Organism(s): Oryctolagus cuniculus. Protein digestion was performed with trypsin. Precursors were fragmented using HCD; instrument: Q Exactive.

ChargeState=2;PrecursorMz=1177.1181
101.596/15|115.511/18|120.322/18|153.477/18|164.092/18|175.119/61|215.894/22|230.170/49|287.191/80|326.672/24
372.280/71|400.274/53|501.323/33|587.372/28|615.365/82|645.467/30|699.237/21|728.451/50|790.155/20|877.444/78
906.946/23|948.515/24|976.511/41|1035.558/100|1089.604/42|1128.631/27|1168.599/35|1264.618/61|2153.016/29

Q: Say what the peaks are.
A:
y1	175.12
y10	1035.56
y13	1264.62
b1	287.19
b2	400.27
b3	501.32
b4	615.37
b5	728.45
b6	877.44
b7	976.51
b8	1089.60
a2	372.28
a4	587.37
a7	948.52
precursor-NH3++	1168.60
tag ion	230.17

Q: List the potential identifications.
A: [TMT6plex]-GITNLC[Methylthio]VIGGDGSLTGANIFR 0.99

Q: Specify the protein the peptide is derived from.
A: Phosphofructokinase domain-containing protein (G1TK32), residues 100 to 120 (shared; other genes: 1).

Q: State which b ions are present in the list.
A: b1, b2, b3, b4, b5, b6, b7 and b8.

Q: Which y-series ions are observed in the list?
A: y1, y10 and y13.